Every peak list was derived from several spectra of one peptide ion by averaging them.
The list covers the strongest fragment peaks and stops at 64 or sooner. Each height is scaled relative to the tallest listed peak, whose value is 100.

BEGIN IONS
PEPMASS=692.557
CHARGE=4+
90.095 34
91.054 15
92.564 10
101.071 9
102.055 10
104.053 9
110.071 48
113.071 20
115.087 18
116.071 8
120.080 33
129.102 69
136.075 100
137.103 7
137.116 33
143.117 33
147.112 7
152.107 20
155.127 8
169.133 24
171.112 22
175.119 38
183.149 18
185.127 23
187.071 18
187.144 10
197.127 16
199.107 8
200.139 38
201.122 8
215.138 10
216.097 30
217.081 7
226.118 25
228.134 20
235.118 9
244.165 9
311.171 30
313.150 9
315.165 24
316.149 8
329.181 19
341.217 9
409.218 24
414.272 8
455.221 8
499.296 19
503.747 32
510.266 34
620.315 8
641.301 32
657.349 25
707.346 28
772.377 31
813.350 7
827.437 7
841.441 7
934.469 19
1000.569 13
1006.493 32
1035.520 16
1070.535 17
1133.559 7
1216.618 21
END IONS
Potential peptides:
* AVGLHYFSKGN[+0.9840]GENSYGGN[+0.9840]GDMTYAR	low, 60%
* AVGLHYFSKGN[+0.9840]GEN[+0.9840]SYGGNGDMTYAR	very low, 15%
* AVGLHYFSKGNGEN[+0.9840]SYGGN[+0.9840]GDMTYAR	very low, 15%
The peaks do not settle the modification site.
Species: Escherichia coli
Peak labels (top candidate): immonium E = 102.055 | immonium M = 104.053 | immonium H = 110.071 | immonium F = 120.080 | immonium Y = 136.075 | a2 = 143.117 | b2 = 171.112 | y1 = 175.119 | a3 = 200.139 | b3 = 228.134 | b4 = 341.217 | y3 = 409.218 | y4 = 510.266 | y5 = 641.301 | y7 = 813.350

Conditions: The origin of the sample is Escherichia coli. Frag. method: HCD.